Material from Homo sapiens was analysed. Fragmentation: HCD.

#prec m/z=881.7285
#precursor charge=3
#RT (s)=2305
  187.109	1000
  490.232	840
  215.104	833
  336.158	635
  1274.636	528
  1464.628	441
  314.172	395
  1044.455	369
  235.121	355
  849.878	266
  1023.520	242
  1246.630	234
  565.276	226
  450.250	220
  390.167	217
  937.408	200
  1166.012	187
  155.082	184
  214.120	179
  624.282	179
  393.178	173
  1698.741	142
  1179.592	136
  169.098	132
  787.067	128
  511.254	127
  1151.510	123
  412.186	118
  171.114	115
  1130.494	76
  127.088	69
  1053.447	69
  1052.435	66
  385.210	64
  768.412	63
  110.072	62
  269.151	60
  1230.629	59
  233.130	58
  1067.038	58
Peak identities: 450.250 -> y3 +QFR | 565.276 -> y4 +D | 937.408 -> y7 +QED | 1052.435 -> y8 +D | 1151.510 -> y9 +V | 1464.628 -> y12 +PSE | 1698.741 -> y14 +PH | 849.878 -> y14^2+ | 1044.455 -> y17^2+ +PYE | 215.104 -> b2 +DV | 314.172 -> b3 +V | 385.210 -> b4 +A | 187.109 -> a2 | 171.114 -> internal-VA | 235.121 -> internal-PH | 390.167 -> internal-PYE | 624.282 -> internal-PYEPH | 110.072 -> immonium H | 1053.447 -> y8 isotope
Suggested sequence: DVVAGNPYEPHPSEVDQEDDQFR (99%)
PTMs: none | Share of listed intensity explained: 55% | Protein: Calpain-8 (CAPN8, A6NHC0) | Position in protein: 516-538 | Taxon: Homo sapiens | Measured neutral mass: 2642.164 Da | Residues the ladder does not order: D1-V2, G5-N6, P7-E9, P10-H11, P12-E14, Q17-D19, Q21-R23